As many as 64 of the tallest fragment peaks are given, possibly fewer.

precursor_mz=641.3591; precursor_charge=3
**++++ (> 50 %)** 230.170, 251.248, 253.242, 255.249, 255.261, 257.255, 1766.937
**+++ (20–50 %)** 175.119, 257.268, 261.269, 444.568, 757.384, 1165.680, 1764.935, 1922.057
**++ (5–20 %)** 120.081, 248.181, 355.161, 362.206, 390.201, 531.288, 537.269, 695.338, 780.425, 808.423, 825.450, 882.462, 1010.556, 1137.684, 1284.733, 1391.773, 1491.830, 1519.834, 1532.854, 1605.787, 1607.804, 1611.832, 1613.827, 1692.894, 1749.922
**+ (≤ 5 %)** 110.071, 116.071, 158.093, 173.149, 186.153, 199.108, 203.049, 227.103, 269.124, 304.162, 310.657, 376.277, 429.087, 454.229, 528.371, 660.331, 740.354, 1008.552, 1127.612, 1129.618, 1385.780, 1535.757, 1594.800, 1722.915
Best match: (tmt)-C(cam)FTGLK(tmt)PEQVER (0.99)
PTMs: a TMT 6/10/11-plex tag on the N-terminus, carbamidomethylation on C1 and a TMT 6/10/11-plex tag on K6; Calculated monoisotopic mass: 1921.0497 Da; Error: +3.0 ppm; Protein: Aspartate aminotransferase (A0A3Q2FD41); Position in protein: 380-391; Species: Cyprinodon variegatus; Residues the ladder does not order: T3-G4
Matched peaks: 230.170 (tag ion); 1922.057 (precursor+); 1165.680 (b6+); 757.384 (y6+); 175.119 (y1+); 695.338 (b4+); 1137.684 (a6+); 1391.773 (b8+); 390.201 (b1+); 355.161 (PEQ internal); 362.206 (a1+); 531.288 (y4+); 1519.834 (b9+); 537.269 (b2+); 808.423 (b5+); 1532.854 (y11+); 1491.830 (a9+); 120.081 (Imm-F); 780.425 (a5+); 740.354 (y6-NH3+); 454.229 (PEQV internal); 660.331 (y5+); 528.371 (GLK(tmt) internal); 158.093 (y1-NH3+); 304.162 (y2+)

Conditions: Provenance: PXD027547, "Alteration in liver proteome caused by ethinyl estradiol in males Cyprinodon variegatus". Sample organism: Cyprinodon variegatus. Sample details: run type: fraction series; material: liver; sex: male; TMT mix: 5 ethinyl estradiol 100 ng/L pools and 5 solvent control (DMSO) pools; time: 7 days exposure. Peptides were generated by digestion with trypsin. Tandem mass spectra were obtained on LTQ Orbitrap Elite.